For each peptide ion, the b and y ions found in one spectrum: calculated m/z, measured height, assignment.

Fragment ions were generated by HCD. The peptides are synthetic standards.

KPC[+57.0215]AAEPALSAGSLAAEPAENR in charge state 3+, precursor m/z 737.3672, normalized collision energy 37
-----
	175.119 11 y1
	226.155 3 b2
	289.162 21 y2
	293.651 5 y5^2+
	358.172 1 y6^2+
	377.681 8 b7^2+
	386.186 2 b3
	413.200 6 b8^2+
	418.204 3 y3
	429.209 2 y8^2+
	457.223 2 b4
	469.742 6 b9^2+
	489.242 5 y4
	513.258 12 b10^2+
	528.260 7 b5
	548.776 3 b11^2+
	577.287 7 b12^2+
	586.294 100 y5
	620.803 3 b13^2+
	657.302 35 b6
	715.337 23 y6
	754.355 2 b7
	786.374 54 y7
	825.392 44 b8
	857.411 58 y8
	938.476 20 b9
	970.495 9 y9
	1025.508 6 b10
	1057.527 6 y10
	1096.546 4 b11
	1114.549 11 y11
	1153.567 2 b12
	1185.586 3 y12
	1240.599 3 b13
	1272.618 3 y13
-----

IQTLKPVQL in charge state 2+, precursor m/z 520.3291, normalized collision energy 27
-----
	132.102 14 y1
	242.150 100 b2
	260.160 16 y2
	343.198 16 b3
	390.753 4 b7^2+
	454.782 36 b8^2+
	456.282 60 y4
	463.787 7 y8^2+
	584.377 18 y5
	681.429 1 b6
	697.461 14 y6
	780.498 15 b7
	798.508 98 y7
	908.556 9 b8
	926.567 8 y8
-----

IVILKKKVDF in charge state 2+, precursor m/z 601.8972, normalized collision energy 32
-----
	166.086 10 y1
	213.160 100 b2
	281.113 19 y2
	326.244 35 b3
	439.279 15 y7^2+
	495.821 71 y8^2+
	508.277 19 y4
	519.358 21 b9^2+
	545.355 45 y9^2+
	636.372 29 y5
	764.466 37 y6
	823.613 10 b7
	877.551 40 y7
	922.681 10 b8
	990.635 46 y8
-----

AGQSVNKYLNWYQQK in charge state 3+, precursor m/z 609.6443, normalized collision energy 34
-----
	129.066 64 b2
	147.113 25 y1
	257.124 36 b3
	275.171 38 y2
	283.650 1 y4^2+
	343.185 2 b7^2+
	344.156 11 b4
	376.690 3 y5^2+
	403.230 33 y3
	424.717 1 b8^2+
	443.225 5 b5
	557.268 5 b6
	566.293 100 y4
	635.833 10 y9^2+
	685.363 17 b7
	692.854 24 y10^2+
	742.388 9 y11^2+
	752.373 63 y5
	776.881 3 b13^2+
	785.904 25 y12^2+
	848.426 33 b8
	849.934 2 y13^2+
	866.416 71 y6
	878.444 7 y14^2+
	961.510 8 b9
	979.500 43 y7
	1075.553 9 b10
	1142.563 40 y8
	1270.658 8 y9
	1384.701 6 y10
-----